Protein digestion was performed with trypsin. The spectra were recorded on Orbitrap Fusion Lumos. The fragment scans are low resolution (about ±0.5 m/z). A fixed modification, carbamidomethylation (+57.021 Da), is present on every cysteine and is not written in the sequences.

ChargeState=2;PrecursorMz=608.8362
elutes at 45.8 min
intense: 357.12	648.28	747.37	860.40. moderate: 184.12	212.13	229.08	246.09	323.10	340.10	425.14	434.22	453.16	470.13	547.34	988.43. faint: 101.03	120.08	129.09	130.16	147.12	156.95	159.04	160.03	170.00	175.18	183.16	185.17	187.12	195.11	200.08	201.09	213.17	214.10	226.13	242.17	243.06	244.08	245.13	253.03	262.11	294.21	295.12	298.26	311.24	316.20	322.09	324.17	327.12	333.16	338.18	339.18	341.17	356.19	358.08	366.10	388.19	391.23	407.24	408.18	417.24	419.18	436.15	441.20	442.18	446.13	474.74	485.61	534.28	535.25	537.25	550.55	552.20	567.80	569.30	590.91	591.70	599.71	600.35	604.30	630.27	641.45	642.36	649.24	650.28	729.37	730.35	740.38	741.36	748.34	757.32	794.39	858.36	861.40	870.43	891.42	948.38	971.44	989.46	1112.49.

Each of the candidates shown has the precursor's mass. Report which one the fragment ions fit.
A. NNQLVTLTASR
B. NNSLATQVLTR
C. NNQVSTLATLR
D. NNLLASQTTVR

Final answer: A, NNQLVTLTASR.

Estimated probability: 99%
Peak assignments: 175.18 (y1+); 201.09 (a2+); 212.13 (b2-NH3+); 229.08 (b2+); 245.13 (y2-NH3+); 262.11 (y2+); 333.16 (y3+); 339.18 (b3-H2O+); 340.10 (b3-NH3+); 357.12 (b3+); 358.08 (b3+ M+1); 434.22 (y4+); 442.18 (a4+); 453.16 (b4-NH3+); 470.13 (b4+); 547.34 (y5+); 569.30 (b5+); 630.27 (y6-H2O+); 648.28 (y6+); 649.24 (y6+ M+1); 729.37 (y7-H2O+); 730.35 (y7-NH3+); 747.37 (y7+); 748.34 (y7+ M+1); 860.40 (y8+); 861.40 (y8+ M+1); 988.43 (y9+); 989.46 (y9+ M+1)